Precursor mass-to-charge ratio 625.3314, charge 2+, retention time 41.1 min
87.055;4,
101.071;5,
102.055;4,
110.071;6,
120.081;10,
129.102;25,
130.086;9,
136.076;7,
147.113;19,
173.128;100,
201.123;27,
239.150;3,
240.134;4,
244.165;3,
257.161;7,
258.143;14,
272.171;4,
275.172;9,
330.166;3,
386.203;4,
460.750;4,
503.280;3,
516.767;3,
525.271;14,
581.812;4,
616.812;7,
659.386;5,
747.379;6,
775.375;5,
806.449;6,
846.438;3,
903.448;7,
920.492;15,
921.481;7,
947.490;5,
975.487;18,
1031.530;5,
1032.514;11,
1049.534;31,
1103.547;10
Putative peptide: SIENFRVEQK (prob. 99%)
Modifications: none
Chemical formula: C54H88N16O18
Backbone bonds with an ion: 9 of 9
Specificity: one end was not made by the enzyme
Peaks accounted for: imm. N (87.055), imm. Q (101.071), imm. E (102.055), imm. F (120.081), y1-18 (129.102), y1-17 (130.086), y1 (147.113), a2 (173.128), b2 (201.123), y2-18 (257.161), y2-17 (258.143), y2 (275.172), b3 (330.166), y3-18 (386.203), y7^2 (460.750), y4 (503.280), y8^2 (525.271), y9^2 (581.812), p-17^2 (616.812), y5 (659.386), b6 (747.379), y6 (806.449), b7 (846.438), y7 (920.492), a8 (947.490), b8 (975.487), y8-18 (1031.530), y8-17 (1032.514), y8 (1049.534), b9 (1103.547)

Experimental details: organism=Maribacter sp. MAR_2009_72. The sample: strain: MAR_2009_72 (DSM 29384); material: cells; medium: HaHa_100V with 0.3 g/L casamino acids; treatment: galactose; dose: 2 g/L; time: harvest at OD600 0.25. Digestion of the proteins employed trypsin. The peptide ions were fragmented by HCD; the mass spectrometer was Q Exactive HF.